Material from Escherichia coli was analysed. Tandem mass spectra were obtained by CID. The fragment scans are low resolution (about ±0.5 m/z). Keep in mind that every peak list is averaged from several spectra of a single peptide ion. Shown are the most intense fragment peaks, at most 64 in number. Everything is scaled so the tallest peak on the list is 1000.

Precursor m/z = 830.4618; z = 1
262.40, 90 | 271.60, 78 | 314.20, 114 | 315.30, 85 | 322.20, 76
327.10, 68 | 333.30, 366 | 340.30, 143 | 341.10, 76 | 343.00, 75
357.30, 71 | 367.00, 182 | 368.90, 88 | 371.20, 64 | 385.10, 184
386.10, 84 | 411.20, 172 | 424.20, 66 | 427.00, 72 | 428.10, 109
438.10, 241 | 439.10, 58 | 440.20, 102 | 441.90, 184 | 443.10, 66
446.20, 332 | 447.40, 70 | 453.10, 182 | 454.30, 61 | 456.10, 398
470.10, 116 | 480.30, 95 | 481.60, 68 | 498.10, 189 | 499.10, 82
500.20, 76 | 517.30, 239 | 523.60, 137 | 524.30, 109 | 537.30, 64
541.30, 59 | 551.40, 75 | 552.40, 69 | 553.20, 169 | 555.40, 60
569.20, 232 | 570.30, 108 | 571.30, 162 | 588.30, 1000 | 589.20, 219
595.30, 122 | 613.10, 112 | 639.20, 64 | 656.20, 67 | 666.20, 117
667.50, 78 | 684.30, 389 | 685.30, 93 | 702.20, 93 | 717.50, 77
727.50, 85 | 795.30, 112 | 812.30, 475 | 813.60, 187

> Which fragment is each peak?
333.30 is y3, 446.20 is y4, 517.30 is y5, 588.30 is y6, 314.20 is b3, 385.10 is b4, 498.10 is b5, 569.20 is b6, 684.30 is b7, 428.10 is y4-H2O, 367.00 is b4-H2O, 480.30 is b5-H2O, 666.20 is b7-H2O, 812.30 is prec-H2O, 447.40 is y4 isotope, 499.10 is b5 isotope, 589.20 is y6 isotope, 685.30 is b7 isotope

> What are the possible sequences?
IEAALADK, 99%

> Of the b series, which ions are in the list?
b3, b4, b5, b6 and b7.

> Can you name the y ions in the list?
y3, y4, y5 and y6.

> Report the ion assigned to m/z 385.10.
m/z 385.10, ion b4, the first 4 residues (IEAA), charge 1+.